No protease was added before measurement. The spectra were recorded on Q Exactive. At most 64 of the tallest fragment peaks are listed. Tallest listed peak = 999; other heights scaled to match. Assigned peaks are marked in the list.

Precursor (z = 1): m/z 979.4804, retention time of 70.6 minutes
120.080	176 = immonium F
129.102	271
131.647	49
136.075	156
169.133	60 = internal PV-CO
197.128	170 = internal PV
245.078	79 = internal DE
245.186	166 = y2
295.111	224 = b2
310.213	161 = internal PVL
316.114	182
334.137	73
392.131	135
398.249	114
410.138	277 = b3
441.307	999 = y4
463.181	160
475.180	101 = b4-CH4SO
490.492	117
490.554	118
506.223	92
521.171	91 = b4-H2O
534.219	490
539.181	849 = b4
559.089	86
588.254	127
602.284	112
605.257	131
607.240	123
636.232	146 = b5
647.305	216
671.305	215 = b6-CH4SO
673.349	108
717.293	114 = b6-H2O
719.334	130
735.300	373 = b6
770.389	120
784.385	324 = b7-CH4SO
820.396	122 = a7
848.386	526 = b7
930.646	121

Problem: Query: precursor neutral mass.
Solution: 978.473 Da. Working: subtract the proton mass 1.00728 from the m/z, then multiply by 1.

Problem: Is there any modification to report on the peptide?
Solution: Yes. Modification list: oxidation on M1.

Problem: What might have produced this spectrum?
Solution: M[Oxidation]FDEPVLL [confident, 99%]

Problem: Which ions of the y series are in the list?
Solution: y2 and y4.